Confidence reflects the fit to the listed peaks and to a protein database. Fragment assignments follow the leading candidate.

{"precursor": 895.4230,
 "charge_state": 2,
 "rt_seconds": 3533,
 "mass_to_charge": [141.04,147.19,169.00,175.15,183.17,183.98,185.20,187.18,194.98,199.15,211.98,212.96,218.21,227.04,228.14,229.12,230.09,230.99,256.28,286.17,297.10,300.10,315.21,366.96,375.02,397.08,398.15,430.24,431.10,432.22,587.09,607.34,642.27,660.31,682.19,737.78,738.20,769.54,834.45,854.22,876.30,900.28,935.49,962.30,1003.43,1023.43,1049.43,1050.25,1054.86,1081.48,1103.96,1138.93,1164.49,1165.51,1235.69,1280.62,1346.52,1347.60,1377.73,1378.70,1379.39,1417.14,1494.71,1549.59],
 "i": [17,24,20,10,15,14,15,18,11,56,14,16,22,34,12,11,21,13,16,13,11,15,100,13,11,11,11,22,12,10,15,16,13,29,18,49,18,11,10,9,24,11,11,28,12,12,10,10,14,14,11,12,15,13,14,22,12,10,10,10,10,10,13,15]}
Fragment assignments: 175.15 is y(1) | 607.34 is y(5) | 1081.48 is y(9) | 1280.62 is y(12) | 1377.73 is y(13) | 737.78 is y(14)++ | 834.45 is y(7)-NH3 | 1378.70 is y(13) 13C
Assignment: WEPPAGATEDEVLGYR (90%)
Elemental formula: C80H116N20O27
Monoisotopic mass: 1788.8319 Da
Error: -0.2 ppm
Intensity explained: 13%
Bonds covered: 6 of 15
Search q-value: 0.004
Precursor neutral mass: 1788.831 Da

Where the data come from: Digestion was done with trypsin. Fragmentation | HCD. Expect fragment mass errors of up to 0.5 m/z.